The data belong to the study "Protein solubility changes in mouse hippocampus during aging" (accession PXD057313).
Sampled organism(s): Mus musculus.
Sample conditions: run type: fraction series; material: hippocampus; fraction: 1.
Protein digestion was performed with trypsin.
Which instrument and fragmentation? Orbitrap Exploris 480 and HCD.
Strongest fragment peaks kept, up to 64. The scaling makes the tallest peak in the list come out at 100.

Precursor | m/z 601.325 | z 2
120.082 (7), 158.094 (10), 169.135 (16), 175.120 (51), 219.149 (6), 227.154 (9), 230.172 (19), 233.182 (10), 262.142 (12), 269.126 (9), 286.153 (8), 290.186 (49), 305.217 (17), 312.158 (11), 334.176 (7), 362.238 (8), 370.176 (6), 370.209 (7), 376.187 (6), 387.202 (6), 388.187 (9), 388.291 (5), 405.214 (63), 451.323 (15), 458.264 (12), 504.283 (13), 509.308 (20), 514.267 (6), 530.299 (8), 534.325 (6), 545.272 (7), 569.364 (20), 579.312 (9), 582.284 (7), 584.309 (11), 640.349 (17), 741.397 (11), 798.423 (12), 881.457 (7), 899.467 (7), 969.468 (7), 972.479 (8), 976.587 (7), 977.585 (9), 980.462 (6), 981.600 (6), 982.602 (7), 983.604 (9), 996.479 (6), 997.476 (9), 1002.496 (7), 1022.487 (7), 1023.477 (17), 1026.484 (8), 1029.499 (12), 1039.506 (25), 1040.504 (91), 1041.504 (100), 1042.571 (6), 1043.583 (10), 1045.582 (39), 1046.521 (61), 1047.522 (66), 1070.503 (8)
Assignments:
175.120 → y1 +R
362.238 → b1 +(tmtpro)-G
509.308 → b2 +F
640.349 → b3 +M
741.397 → b4 +T
798.423 → b5 +G
899.467 → b6 +T
158.094 → y1-NH3
286.153 → y2-NH3
387.202 → y3-NH3
545.272 → y5-NH3
881.457 → b6-H2O
120.082 → Imm-F
305.217 → intact tag
Proposed sequence: (tmtpro)-GFMTGTQR (confident)
Molecular formula: C45[13C]7H85N13[15N]2O15S
Calculated mass: 1200.6246 Da
Intensity explained: 18%
Bonds covered: 7 of 7